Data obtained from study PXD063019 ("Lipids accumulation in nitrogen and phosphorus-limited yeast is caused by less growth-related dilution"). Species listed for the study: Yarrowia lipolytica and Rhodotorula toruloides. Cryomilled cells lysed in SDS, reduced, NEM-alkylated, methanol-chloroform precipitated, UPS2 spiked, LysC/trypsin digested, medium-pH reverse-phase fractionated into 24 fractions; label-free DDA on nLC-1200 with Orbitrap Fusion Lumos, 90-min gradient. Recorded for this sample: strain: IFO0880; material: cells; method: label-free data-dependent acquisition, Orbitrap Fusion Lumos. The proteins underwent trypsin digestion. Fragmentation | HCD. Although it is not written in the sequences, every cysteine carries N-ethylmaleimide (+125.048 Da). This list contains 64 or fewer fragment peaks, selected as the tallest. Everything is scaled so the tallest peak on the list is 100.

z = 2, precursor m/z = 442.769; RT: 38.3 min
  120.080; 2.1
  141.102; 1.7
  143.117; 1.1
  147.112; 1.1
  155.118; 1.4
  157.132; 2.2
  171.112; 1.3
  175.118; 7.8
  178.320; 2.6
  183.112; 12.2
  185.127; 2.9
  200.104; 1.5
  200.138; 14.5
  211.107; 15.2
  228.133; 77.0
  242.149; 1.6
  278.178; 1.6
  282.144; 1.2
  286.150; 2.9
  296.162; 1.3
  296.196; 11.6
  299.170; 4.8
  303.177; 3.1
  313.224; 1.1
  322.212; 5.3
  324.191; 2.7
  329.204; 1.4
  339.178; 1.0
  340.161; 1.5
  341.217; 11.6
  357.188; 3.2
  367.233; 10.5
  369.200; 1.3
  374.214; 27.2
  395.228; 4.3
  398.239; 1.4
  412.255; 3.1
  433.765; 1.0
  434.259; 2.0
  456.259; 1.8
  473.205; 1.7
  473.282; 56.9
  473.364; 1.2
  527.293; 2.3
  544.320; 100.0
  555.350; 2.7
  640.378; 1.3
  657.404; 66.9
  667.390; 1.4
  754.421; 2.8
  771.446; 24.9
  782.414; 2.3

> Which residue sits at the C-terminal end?
R (arginine).

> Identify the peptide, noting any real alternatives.
LNIAVAQR (prob. 0.99)

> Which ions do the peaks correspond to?
AV-CO internal: 143.117
IA-CO internal: 157.132
AV internal: 171.112
y1: 175.118
IA internal: 185.127
AQ internal: 200.104
a2: 200.138
b2-NH3: 211.107
b2: 228.133
AVA internal: 242.149
y2-NH3: 286.150
NIA internal: 299.170
y2: 303.177
a3: 313.224
b3-NH3: 324.191
y6(2+): 329.204
b3: 341.217
y3-NH3: 357.188
y3: 374.214
b4-NH3: 395.228
NIAV internal: 398.239
b4: 412.255
parent-H2O(2+): 433.765
parent-NH3(2+): 434.259
y4-NH3: 456.259
y4: 473.282
y5-NH3: 527.293
y5: 544.320
y6-NH3: 640.378
y6: 657.404
y7-NH3: 754.421
y7: 771.446

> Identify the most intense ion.
m/z 544.320 is labelled y5, which refers to the last 5 residues (AVAQR), charge 1+.

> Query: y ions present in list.
y1, y2, y3, y4, y5, y6 and y7.

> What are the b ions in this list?
b2, b3 and b4.